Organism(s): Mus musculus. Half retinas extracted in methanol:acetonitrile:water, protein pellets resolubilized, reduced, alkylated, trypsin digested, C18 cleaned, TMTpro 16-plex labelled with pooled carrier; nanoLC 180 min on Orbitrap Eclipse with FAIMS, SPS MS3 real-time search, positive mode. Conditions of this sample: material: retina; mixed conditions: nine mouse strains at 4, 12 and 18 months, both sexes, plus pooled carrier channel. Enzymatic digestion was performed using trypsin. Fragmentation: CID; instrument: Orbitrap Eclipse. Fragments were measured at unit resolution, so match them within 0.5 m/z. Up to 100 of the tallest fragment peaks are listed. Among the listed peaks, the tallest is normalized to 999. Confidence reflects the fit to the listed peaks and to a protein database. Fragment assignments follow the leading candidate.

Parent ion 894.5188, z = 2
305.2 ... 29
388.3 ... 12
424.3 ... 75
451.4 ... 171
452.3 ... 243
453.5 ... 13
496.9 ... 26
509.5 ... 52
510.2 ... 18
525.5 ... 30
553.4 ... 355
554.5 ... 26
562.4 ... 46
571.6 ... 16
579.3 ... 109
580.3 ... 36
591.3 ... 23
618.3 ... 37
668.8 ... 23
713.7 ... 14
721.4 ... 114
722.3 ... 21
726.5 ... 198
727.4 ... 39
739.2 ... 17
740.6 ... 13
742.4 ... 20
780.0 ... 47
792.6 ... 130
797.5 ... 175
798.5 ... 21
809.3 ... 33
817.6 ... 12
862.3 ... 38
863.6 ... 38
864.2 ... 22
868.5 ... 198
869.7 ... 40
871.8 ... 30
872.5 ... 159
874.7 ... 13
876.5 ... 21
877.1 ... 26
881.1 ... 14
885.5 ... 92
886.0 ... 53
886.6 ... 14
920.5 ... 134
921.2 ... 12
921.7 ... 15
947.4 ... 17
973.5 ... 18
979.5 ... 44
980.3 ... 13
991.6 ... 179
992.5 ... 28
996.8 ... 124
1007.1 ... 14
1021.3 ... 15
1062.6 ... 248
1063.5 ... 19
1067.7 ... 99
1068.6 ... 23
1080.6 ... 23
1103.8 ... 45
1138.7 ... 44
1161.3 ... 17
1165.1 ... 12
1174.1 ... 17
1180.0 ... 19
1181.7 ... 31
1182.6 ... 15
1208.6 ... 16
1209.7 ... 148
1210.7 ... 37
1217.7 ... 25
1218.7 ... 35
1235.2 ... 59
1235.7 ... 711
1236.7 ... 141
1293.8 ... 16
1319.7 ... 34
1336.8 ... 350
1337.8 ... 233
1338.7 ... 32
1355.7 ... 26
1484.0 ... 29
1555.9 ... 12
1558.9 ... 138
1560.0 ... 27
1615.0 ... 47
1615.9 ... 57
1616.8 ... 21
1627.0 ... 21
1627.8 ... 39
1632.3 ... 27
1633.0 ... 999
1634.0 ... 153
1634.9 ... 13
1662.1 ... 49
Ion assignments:
424.3	a1
451.4	y1
452.3	b1
453.5	b1 M+1
525.5	a2
553.4	b2
554.5	b2 M+1
562.4	y2-NH3
579.3	y2
580.3	y2 M+1
721.4	b4
722.3	b4 M+1
726.5	y3
727.4	y3 M+1
792.6	b5
797.5	y4
798.5	y4 M+1
868.5	y5
869.7	y5 M+1
885.5	precursor-H2O 2+
920.5	b6
973.5	b7-H2O
979.5	y6-NH3
991.6	b7
992.5	b7 M+1
996.8	y6
1062.6	b8
1063.5	b8 M+1
1067.7	y7
1068.6	y7 M+1
1138.7	y8
1181.7	a9
1209.7	b9
1210.7	b9 M+1
1217.7	y9-H2O
1218.7	y9-NH3
1235.7	y9
1236.7	y9 M+1
1336.8	y10
Match: (+304.21)-FTPAAQAAFQK(+304.21)
Conf.: 99%
Modified residues: a TMTpro tag on the N-terminus and a TMTpro tag on K11
Intensity explained: 60%
Bond coverage: 10 of 10
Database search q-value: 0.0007
Observed mass: 1787.023 Da
Order taken from the database: none